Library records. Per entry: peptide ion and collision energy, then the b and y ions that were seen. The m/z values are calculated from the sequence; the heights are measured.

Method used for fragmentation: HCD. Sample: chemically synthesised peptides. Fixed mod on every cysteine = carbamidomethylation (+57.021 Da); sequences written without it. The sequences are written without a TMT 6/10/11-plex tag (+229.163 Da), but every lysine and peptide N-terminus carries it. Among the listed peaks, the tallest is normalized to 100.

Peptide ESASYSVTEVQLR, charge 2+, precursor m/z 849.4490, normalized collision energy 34
175.119 100 y1; 359.213 82 b1; 416.262 16 y3; 446.245 50 b2; 515.330 74 y4;
517.282 53 b3; 604.314 60 b4; 745.420 30 y6; 767.377 52 b5; 844.489 21 y7;
854.409 60 b6; 931.521 60 y8; 953.478 48 b7; 1054.525 26 b8; 1094.584 33 y9;
1181.616 51 y10; 1183.568 69 b9; 1252.653 44 y11; 1282.636 27 b10; 1339.685 98 y12;
1410.695 28 b11

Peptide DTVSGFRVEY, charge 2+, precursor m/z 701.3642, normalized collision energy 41
182.081 16 y1; 345.197 53 b1; 446.245 54 b2; 496.772 40 b7²⁺; 545.313 53 b3;
546.306 11 b8²⁺; 566.293 9 y4; 610.827 13 b9²⁺; 632.345 44 b4; 689.367 92 b5;
713.362 6 y5; 770.383 14 y6; 836.435 39 b6; 857.415 25 y7; 956.484 17 y8;
1057.531 100 y9

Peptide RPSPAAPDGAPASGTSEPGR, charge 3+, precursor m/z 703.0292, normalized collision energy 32
175.119 3 y1; 285.682 2 b3²⁺; 329.193 32 y3; 369.727 7 b5²⁺; 386.271 4 b1;
405.245 23 b6²⁺; 453.772 6 b7²⁺; 458.236 2 y4; 479.733 62 y10²⁺; 511.285 80 b8²⁺;
515.252 3 y11²⁺; 539.796 40 b9²⁺; 545.268 7 y5; 575.314 100 b10²⁺; 623.841 10 b11²⁺;
646.315 6 y6; 649.802 19 y14²⁺; 659.359 17 b12²⁺; 685.321 3 y15²⁺; 731.386 4 b14²⁺;
738.446 6 b5; 781.910 4 b15²⁺; 790.369 37 y8; 809.483 28 b6; 825.426 3 b16²⁺;
861.406 22 y9; 889.947 23 b17²⁺; 958.459 84 y10; 966.984 2 b19²⁺; 1021.563 7 b8;
1029.496 3 y11; 1078.584 6 b9; 1086.517 26 y12; 1149.621 37 b10; 1201.544 5 y13;
1298.597 9 y14; 1369.634 1 y15

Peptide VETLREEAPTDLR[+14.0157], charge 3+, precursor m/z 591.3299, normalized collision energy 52
189.135 65 y1; 302.219 100 y2; 329.239 17 b1; 414.761 3 b5²⁺; 417.246 2 y3;
458.281 28 b2; 479.282 2 b6²⁺; 518.293 3 y4; 543.803 7 b7²⁺; 559.329 21 b3;
579.322 2 b8²⁺; 615.346 4 y5; 672.413 4 b4; 686.383 3 y6; 815.426 1 y7

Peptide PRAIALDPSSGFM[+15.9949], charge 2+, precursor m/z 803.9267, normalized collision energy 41
166.053 52 y1; 313.122 16 y2; 370.143 2 y3; 426.287 6 b6²⁺; 457.175 2 y4;
483.800 100 b7²⁺; 532.327 4 b8²⁺; 554.361 4 b3; 575.843 7 b9²⁺; 619.359 5 b10²⁺;
641.260 4 y6; 647.869 5 b11²⁺; 667.445 4 b4; 738.482 11 b5; 851.566 7 b6;
966.593 60 b7; 1294.732 2 b11

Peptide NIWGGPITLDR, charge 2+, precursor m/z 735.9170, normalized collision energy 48
175.119 81 y1; 290.146 6 y2; 344.213 100 b1; 403.230 3 y3; 457.297 35 b2;
504.278 5 y4; 643.377 7 b3; 700.398 14 b4; 714.414 6 y6; 757.419 40 b5;
771.436 3 y7; 828.457 9 y8; 854.472 2 b6; 1014.537 6 y9; 1127.621 3 y10;
1296.715 2 b10

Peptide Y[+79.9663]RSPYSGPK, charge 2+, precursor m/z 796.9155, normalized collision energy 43
376.276 48 y1; 473.200 46 b1; 473.328 100 y2; 530.350 84 y3; 617.382 73 y4;
629.301 53 b2; 716.333 7 b3; 780.445 14 y5; 877.498 55 y6; 964.530 29 y7;
976.449 12 b5; 1063.481 3 b6; 1217.555 7 b8

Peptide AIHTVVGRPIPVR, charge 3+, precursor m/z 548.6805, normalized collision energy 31
175.119 100 y1; 276.179 14 b3²⁺; 301.207 12 b1; 326.703 26 b4²⁺; 371.240 7 y3;
376.237 14 b5²⁺; 414.291 14 b2; 425.771 13 b6²⁺; 532.332 60 b8²⁺; 547.346 7 y10²⁺;
551.350 11 b3; 581.377 45 y5; 615.875 13 y11²⁺; 637.401 16 b10²⁺; 672.417 19 y12²⁺;
685.927 9 b11²⁺; 735.461 85 b12²⁺; 751.466 5 b5

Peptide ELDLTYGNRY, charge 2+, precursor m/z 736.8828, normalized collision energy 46
182.081 2 y1; 338.182 4 y2; 359.213 33 b1; 452.225 1 y3; 472.297 12 b2;
509.247 10 y4; 587.324 100 b3; 672.310 3 y5; 700.408 22 b4; 801.456 12 b5;
886.442 16 y7; 964.519 1 b6; 1001.469 3 y8; 1114.553 2 y9

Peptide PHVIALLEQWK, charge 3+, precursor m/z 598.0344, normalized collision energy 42
232.645 23 b2²⁺; 281.681 3 y2²⁺; 282.179 56 b3²⁺; 338.721 57 b4²⁺; 374.239 100 b5²⁺;
376.276 69 y1; 430.781 6 b6²⁺; 464.282 63 b2; 562.355 44 y2; 563.350 55 b3;
676.434 18 b4; 690.414 12 y3; 747.471 32 b5; 819.456 9 y4; 860.556 12 b6;
932.540 3 y5; 973.640 2 b7; 1102.682 1 b8

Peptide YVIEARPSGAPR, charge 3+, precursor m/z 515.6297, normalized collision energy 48
172.108 5 y3²⁺; 175.119 67 y1; 244.135 2 y5²⁺; 272.172 23 y2; 292.661 10 y6²⁺;
343.209 5 y3; 370.712 3 y7²⁺; 393.234 100 b1; 400.230 18 y4; 406.230 25 y8²⁺;
470.752 1 y9²⁺; 481.287 5 b6²⁺; 487.262 30 y5; 492.302 82 b2; 527.294 3 y10²⁺;
573.329 3 b8²⁺; 576.828 2 y11²⁺; 584.315 60 y6; 601.840 6 b9²⁺; 605.386 31 b3;
637.359 2 b10²⁺; 734.429 22 b4; 805.466 4 b5

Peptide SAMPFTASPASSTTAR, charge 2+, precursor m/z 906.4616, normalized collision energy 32
175.119 13 y1; 246.156 2 y2; 317.202 20 b1; 347.204 2 y3; 388.239 62 b2;
448.251 2 y4; 519.280 100 b3; 535.283 2 y5; 616.333 3 b4; 622.315 2 y6;
647.325 2 y13²⁺; 693.353 1 y7; 712.846 1 y14²⁺; 763.401 10 b5; 790.405 18 y8;
864.449 10 b6; 877.437 15 y9; 935.486 12 b7; 948.474 12 y10; 1022.518 20 b8;
1049.522 14 y11; 1190.608 3 b10; 1196.591 7 y12; 1277.640 3 b11; 1293.643 99 y13;
1364.672 2 b12; 1424.684 14 y14; 1465.719 1 b13; 1495.721 11 y15; 1566.767 1 b14;
1637.804 3 b15